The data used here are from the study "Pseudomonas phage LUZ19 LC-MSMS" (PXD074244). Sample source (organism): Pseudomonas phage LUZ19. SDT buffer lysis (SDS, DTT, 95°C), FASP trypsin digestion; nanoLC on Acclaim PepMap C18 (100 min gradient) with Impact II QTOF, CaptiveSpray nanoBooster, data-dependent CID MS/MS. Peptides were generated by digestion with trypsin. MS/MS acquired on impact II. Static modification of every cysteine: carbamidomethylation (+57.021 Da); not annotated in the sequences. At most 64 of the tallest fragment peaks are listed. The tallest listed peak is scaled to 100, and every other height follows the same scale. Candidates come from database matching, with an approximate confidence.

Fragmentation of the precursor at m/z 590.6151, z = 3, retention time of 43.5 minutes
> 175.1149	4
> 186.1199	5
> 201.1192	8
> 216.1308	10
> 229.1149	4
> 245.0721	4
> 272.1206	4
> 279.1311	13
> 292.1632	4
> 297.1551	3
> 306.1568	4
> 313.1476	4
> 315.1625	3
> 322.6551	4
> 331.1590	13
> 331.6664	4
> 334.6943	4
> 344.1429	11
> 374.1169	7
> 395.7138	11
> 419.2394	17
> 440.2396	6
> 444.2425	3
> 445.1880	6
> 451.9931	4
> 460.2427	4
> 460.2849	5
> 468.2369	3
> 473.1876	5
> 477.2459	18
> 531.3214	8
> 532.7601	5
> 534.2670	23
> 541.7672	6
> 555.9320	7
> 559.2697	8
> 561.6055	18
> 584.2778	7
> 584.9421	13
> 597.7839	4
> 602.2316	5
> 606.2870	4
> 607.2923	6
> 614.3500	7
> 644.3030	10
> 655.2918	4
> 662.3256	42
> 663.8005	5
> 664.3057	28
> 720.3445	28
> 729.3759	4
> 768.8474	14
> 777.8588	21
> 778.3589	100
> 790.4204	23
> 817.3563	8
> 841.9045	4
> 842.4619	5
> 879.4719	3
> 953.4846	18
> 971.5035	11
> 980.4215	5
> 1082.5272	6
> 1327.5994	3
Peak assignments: 306.1568 (y2 +MR) | 419.2394 (y3 +L) | 534.2670 (y4 +D) | 662.3256 (y5 +Q) | 331.6664 (y5++) | 790.4204 (y6 +K) | 395.7138 (y6++) | 953.4846 (y7 +Y) | 477.2459 (y7++) | 1082.5272 (y8 +E) | 541.7672 (y8++) | 606.2870 (y9++ +E) | 663.8005 (y10++ +D) | 720.3445 (y11++ +L) | 777.8588 (y12++ +D) | 841.9045 (y13++ +K) | 561.6055 (y13+++) | 216.1308 (b2 +SK) | 331.1590 (b3 +D) | 444.2425 (b4 +L) | 559.2697 (b5 +D) | 817.3563 (b7 +EE) | 980.4215 (b8 +Y) | 468.2369 (y7-H2O++) | 532.7601 (y8-H2O++) | 655.2918 (y10-NH3++) | 768.8474 (y12-H2O++) | 313.1476 (b3-H2O) | 584.9421 (parent-NH3+++) | 229.1149 (internal-DL) | 292.1632 (internal-YK) | 344.1429 (internal-DLD) | 374.1169 (internal-DEE) | 473.1876 (internal-DLDE)
Interpretation: SKDLDEEYKQDLMR
Probability: 0.99
Elemental formula: C74H120N20O28S
Calculated monoisotopic mass: 1768.8302 Da
Precursor error: -3.8 ppm
Backbone bonds with an ion: 12 of 13
Protein: Head-tail connector protein (gp30, A9J7B4)
Position in protein: 174-187
Species: Pseudomonas phage
Observed mass: 1768.823 Da
Stretches of unproven order: M13-R14